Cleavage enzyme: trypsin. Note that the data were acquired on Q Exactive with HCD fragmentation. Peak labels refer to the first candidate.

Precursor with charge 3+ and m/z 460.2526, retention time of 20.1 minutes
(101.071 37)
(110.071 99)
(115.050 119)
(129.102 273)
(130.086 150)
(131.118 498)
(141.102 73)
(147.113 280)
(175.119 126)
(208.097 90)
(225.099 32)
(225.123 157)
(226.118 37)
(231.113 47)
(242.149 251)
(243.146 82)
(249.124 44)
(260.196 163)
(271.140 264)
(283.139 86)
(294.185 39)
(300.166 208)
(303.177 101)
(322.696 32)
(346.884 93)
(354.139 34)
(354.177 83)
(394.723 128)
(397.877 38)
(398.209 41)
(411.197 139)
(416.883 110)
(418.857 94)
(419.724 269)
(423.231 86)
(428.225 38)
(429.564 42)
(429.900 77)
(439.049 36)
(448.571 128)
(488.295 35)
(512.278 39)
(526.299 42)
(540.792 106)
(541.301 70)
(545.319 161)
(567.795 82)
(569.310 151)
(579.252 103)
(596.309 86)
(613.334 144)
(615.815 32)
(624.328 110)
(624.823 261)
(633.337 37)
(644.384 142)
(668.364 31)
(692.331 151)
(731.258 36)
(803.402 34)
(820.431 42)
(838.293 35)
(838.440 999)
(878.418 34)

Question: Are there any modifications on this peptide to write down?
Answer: Yes. Mods: a diglycine remnant of ubiquitin on K4.

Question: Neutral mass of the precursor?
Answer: 1377.736 Da, i.e. (m/z − 1.00728) × 3.

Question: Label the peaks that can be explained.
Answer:
y1 147.113
y2 260.196
y4 526.299
y5 613.334
y7 838.440
y7^2+ 419.724
y8^2+ 540.792
y9^2+ 569.310
y10^2+ 633.337
b2 242.149
b4 541.301
y1-18 129.102
y1-17 130.086
y5-17 596.309
y7-18 820.431
y10-18^2+ 624.328
y10-17^2+ 624.823
b2-17 225.123
internal SH 225.099
internal PQ 226.118
internal GK[+114.0429] 300.166
internal SHE 354.139
internal QGK[+114.0429] 428.225
internal PQSHE 579.252
internal PQSHEL 692.331
Q immonium 101.071
H immonium 110.071

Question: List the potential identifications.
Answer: LQGK[+114.0429]PQSHELK
Estimated probability: 0.99

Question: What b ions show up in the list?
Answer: b2 and b4.